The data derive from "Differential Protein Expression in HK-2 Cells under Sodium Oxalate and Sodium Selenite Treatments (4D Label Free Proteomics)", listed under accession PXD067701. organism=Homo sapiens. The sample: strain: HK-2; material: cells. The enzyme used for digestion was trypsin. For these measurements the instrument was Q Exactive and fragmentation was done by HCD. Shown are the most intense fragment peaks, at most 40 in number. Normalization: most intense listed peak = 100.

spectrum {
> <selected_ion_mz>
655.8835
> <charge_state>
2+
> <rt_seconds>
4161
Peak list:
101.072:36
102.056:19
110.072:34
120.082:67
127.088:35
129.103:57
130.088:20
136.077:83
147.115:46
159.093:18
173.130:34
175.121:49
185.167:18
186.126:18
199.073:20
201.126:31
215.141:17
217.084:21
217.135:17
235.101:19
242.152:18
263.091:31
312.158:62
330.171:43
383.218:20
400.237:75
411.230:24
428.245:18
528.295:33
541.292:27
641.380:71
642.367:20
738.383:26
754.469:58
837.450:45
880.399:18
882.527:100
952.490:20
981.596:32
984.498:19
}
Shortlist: {"ESLVQILQPQR": "99%"}
PTMs: none
Molecular formula: C57H99N17O18
Error: +13.0 ppm
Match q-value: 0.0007
Organism: Homo sapiens
Measured neutral mass: 1309.752 Da
Order not shown by the fragments: E1-S2, P9-Q10
Explained peaks: 101.07 -> immonium Q, 102.06 -> a1, 173.13 -> internal SL-CO, 175.12 -> y1, 199.07 -> b2-H2O, 201.13 -> internal SL, 217.08 -> b2, 242.15 -> internal QI, 312.16 -> b3-H2O, 330.17 -> b3, 400.24 -> y3, 411.23 -> b4-H2O, 528.30 -> y4, 641.38 -> y5, 754.47 -> y6, 882.53 -> y7, 981.60 -> y8